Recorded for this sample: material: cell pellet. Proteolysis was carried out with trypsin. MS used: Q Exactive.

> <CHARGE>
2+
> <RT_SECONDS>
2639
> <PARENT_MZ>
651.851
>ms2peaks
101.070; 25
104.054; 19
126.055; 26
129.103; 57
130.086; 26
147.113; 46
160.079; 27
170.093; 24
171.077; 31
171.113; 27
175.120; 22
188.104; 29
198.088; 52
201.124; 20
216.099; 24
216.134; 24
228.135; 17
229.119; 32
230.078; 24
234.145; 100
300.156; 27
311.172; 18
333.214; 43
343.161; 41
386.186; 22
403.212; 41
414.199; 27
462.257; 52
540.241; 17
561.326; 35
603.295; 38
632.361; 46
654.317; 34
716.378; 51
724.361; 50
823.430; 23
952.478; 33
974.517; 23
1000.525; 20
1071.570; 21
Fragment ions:
147.113  y_1
234.145  y_2
333.214  y_3
462.257  y_4
561.326  y_5
632.361  y_6
974.517  y_9
216.099  b_2
129.103  y_1-H2O
130.086  y_1-NH3
216.134  y_2-H2O
198.088  b_2-H2O
311.172  b_3-H2O
540.241  b_5-H2O
654.317  b_6-NH3
724.361  b_7-H2O
823.430  b_8-H2O
952.478  b_9-H2O
101.070  a_1
188.104  a_2
171.113  AV internal
201.124  SI internal
228.135  NL internal
229.119  ID internal
230.078  DN internal
300.156  AVE internal
343.161  IDN internal
414.199  DNLA internal
Peptide: QSIDNLAVEVSK (0.99)
Elemental formula: C55H95N15O21
Theoretical neutral mass: 1301.6827 Da
Explained intensity: 74%
Protein match: Methyl-accepting chemotaxis protein (HMPREF9195_00557, A0AA87TFQ9)
Location: 683-694
Probable co-eluting peptide: MTAGNIIAEPMR, 2+, precursor 652.33. Ions: y_1 175.120, y_3 403.212, y_5 603.295, y_6 716.378, y_9 1000.525, y_10 1071.570